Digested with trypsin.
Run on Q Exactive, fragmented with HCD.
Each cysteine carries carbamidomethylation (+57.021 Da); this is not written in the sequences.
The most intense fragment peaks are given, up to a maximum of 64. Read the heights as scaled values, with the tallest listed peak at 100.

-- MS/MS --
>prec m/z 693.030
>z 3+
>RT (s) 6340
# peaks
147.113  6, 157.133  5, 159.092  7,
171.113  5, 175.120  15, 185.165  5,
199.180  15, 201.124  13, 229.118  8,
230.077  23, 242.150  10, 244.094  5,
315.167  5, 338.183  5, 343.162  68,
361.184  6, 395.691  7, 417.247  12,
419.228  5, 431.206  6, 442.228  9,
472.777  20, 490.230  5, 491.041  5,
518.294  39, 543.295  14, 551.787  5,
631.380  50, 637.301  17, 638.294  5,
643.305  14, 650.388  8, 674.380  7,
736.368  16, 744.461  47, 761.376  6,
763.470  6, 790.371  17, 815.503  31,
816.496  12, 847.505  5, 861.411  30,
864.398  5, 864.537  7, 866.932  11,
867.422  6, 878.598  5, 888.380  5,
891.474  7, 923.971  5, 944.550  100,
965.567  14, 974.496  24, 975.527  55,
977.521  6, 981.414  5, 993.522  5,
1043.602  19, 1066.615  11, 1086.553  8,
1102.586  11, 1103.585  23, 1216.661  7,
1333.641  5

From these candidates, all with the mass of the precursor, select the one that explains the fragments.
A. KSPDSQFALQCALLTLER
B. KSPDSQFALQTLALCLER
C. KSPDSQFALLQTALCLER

A. b and y ions matched: 17 for A, 12 for B and 10 for C.

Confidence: 99%
Assignments: 175.120 y1, 242.150 internal LQ, 395.691 b7^2, 417.247 y3, 431.206 b8^2, 518.294 y4, 543.295 y9-H2O^2, 551.787 b10^2, 631.380 y5, 643.305 b6, 744.461 y6, 790.371 b7, 815.503 y7, 861.411 b8, 974.496 b9, 975.527 y8, 1086.553 y9-NH3, 1103.585 y9, 1216.661 y10, 1333.641 b12